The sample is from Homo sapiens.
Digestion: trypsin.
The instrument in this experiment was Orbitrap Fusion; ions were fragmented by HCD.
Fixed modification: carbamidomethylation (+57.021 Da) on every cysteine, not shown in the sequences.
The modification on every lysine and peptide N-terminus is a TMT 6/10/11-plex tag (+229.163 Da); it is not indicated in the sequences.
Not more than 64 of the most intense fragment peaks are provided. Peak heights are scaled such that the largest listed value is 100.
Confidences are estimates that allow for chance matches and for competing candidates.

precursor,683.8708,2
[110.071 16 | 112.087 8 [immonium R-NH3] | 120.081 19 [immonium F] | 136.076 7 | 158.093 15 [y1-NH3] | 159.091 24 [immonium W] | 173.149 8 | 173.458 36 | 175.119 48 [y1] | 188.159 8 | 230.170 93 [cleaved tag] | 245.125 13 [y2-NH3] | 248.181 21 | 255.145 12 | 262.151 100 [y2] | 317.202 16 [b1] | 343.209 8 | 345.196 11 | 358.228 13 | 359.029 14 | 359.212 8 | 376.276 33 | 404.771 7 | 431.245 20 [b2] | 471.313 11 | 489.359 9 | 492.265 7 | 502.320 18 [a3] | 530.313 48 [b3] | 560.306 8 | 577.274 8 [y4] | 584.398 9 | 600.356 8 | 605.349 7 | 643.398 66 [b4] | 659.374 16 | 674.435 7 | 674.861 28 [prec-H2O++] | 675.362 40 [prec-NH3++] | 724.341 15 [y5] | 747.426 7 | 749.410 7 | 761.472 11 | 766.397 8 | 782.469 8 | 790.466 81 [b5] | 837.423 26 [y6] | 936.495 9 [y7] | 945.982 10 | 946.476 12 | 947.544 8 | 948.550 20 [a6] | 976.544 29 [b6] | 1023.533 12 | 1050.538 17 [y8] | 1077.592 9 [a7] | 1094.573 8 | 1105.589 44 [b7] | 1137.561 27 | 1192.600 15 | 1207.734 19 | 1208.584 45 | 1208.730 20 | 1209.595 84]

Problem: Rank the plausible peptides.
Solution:
  SNVIFWESR - 0.99

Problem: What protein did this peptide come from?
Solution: Coiled-coil domain-containing protein 42 (CCDC42, Q96M95), residues 233 to 241.